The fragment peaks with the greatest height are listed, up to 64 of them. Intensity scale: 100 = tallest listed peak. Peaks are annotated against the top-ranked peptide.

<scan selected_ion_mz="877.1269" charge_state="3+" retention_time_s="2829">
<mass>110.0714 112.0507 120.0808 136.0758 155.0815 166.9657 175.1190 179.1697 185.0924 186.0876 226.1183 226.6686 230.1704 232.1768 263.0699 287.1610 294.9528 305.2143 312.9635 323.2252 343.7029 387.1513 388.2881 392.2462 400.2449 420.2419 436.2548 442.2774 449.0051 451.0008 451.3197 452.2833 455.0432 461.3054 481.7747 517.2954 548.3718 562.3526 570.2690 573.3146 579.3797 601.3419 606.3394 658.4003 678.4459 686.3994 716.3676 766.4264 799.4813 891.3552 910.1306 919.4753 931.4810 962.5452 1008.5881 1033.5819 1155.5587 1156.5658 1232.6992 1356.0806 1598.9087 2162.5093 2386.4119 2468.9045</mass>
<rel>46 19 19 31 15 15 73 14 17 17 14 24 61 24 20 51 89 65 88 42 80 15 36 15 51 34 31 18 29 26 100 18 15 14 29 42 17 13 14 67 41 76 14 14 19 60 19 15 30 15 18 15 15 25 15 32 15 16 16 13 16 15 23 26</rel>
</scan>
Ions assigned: y1 at 451.3197 | y2 at 579.3797 | y3 at 678.4459 | b1 at 436.2548 | b2 at 573.3146 | b2++ at 287.1610 | b3 at 686.3994 | b3++ at 343.7029 | b4 at 799.4813 | b4++ at 400.2449 | b5 at 962.5452 | b5++ at 481.7747 | b6 at 1033.5819 | b6++ at 517.2954 | y2-NH3 at 562.3526 | a3 at 658.4003 | immonium H at 110.0714 | immonium Y at 136.0758 | tag ion at 305.2143
Call: [TMTpro]-MHLLYAVQGQM[Oxidation]DEDVQK[TMTpro]
Posterior probability: 99%
Competing matches: none found
Mods: a TMTpro tag on the N-terminus, oxidation on M11 and a TMTpro tag on K17
Chemical formula: C102[13C]14H187N25[15N]4O35S2
Matched intensity: 42%
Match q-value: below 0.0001
From protein: Ankycorbin (RAI14, Q9P0K7)
Protein positions: 948-964
Taxon: Homo sapiens
Order not fixed by the main ion series: V7-D14

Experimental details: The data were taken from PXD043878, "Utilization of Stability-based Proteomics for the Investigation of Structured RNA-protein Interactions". The biological material was derived from Homo sapiens. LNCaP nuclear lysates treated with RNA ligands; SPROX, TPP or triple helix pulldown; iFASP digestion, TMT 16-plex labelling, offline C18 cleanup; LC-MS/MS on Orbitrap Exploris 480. Experimental condition: strain: LNCaP; material: nuclear lysate. The peptides come from proteins digested with trypsin. Instrument and fragmentation method: Orbitrap Exploris 480, HCD.